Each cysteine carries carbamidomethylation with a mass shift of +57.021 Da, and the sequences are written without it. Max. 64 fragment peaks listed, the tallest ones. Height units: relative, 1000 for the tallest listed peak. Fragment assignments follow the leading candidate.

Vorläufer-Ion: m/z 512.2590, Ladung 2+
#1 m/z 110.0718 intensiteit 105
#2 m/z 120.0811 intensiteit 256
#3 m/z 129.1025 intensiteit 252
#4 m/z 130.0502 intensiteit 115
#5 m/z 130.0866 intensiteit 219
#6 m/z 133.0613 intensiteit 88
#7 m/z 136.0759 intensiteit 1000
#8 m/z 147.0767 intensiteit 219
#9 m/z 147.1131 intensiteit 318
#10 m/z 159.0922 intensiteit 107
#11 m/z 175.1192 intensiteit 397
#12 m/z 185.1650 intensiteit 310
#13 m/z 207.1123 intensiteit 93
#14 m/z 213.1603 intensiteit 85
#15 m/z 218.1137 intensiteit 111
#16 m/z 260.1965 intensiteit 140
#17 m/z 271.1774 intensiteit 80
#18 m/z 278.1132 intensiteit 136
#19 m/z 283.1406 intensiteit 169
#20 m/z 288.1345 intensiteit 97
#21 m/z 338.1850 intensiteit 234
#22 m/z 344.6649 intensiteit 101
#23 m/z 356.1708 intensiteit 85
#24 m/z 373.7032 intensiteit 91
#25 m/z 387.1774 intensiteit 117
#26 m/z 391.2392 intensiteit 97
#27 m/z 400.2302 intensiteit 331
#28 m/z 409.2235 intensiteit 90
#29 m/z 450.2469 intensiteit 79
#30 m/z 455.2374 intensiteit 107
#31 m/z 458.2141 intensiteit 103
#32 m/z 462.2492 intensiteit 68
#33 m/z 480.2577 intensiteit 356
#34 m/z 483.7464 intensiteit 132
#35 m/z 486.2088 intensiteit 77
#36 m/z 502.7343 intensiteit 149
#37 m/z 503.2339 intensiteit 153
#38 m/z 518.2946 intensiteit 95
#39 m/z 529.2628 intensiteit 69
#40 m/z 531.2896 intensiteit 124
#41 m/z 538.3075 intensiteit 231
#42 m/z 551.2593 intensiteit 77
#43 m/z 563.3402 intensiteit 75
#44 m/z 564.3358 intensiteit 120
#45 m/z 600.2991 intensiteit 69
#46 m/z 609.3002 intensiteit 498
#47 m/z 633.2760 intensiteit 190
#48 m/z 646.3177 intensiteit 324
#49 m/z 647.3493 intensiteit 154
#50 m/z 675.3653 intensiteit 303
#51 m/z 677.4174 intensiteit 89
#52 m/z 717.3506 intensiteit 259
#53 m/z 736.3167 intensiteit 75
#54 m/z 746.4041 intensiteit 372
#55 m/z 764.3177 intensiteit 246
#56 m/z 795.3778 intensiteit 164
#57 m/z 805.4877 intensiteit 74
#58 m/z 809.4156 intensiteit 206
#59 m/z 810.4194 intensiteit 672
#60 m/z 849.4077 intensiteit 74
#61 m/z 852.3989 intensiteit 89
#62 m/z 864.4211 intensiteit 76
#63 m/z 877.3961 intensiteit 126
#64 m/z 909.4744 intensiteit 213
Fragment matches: y1 at 147.1131, y2 at 260.1965, y3 at 391.2392, y4 at 538.3075, y5 at 675.3653, y5^2 at 338.1850, y6 at 746.4041, y6^2 at 373.7032, y7 at 909.4744, y7^2 at 455.2374, y8^2 at 483.7464, b3 at 278.1132, b5 at 486.2088, b6 at 633.2760, b7 at 764.3177, b8 at 877.3961, y1-H2O at 129.1025, y1-NH3 at 130.0866, a5 at 458.2141, a8 at 849.4077, int AHF at 356.1708, immonium H at 110.0718, immonium F at 120.0811, immonium Y at 136.0759
Ranked matches:
* GGYAHFMLK | high, 99%
Modified residues: none | Chemical formula: C48H70N12O11S | Intensity explained: 44% | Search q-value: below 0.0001 | Observed mass: 1022.503 Da
Further peaks fit a co-eluting peptide: ASFADLQDR (2+, m/z 511.75): y1 at 175.1192, y4 at 531.2896, y5 at 646.3177, y6 at 717.3506, y7 at 864.4211

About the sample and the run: Species of origin: Moorella thermoacetica ATCC 39073. Sample conditions: strain: ATCC 39073. Cleavage enzyme: trypsin. Measured on Orbitrap Fusion Lumos (HCD).